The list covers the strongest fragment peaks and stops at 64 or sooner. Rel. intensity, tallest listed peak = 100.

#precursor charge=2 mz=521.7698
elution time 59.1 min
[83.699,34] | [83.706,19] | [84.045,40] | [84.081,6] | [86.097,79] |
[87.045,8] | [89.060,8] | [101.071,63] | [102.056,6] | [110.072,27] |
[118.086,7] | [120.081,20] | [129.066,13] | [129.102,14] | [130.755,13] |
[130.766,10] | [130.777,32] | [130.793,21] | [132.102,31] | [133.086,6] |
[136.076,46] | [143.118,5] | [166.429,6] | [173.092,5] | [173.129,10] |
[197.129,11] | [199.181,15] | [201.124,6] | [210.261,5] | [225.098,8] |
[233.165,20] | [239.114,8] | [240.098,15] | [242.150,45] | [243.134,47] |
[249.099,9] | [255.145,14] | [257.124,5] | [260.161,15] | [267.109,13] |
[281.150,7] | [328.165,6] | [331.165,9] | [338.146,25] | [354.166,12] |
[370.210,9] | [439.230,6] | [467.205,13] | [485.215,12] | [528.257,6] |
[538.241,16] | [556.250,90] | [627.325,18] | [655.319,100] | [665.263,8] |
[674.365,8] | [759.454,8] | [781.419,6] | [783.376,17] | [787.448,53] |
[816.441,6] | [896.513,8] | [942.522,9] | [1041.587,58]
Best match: EHAFAVQQL
Probability: 0.99
Modifications: none; Formula: C47H71N13O14; Theoretical neutral mass: 1041.5243 Da; Precursor mass error: +0.7 ppm; Matched intensity: 56%; Cleavages seen: 7 of 8; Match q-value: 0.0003; Source protein: Tight junction protein 1 (TJP1, Q07157); Organism: Homo sapiens; Order not shown by the fragments: E1-H2
Peak annotations: 84.05 is imm. E-H2O, 86.10 is imm. L/I, 101.07 is imm. Q, 102.06 is a1, 110.07 is imm. H, 120.08 is imm. F, 132.10 is y1, 239.11 is a2, 242.15 is y2-H2O, 243.13 is y2-NH3, 249.10 is b2-H2O, 257.12 is internal-QQ, 260.16 is y2, 267.11 is b2, 328.17 is b6 2+, 338.15 is b3, 370.21 is y3-H2O, 467.21 is b4-H2O, 485.22 is b4, 528.26 is a5, 538.24 is b5-H2O, 556.25 is b5, 627.33 is a6, 655.32 is b6, 783.38 is b7

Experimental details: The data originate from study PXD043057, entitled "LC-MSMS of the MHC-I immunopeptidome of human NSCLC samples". Species sampled: Homo sapiens. Recorded for this sample: material: lung tumor tissue; clinical group: non-small cell lung carcinoma; extract: MHC class I immunoprecipitation (W6/32), eluted peptides. No protease step here; the peptides were measured undigested. Note that the instrument was orbitrap.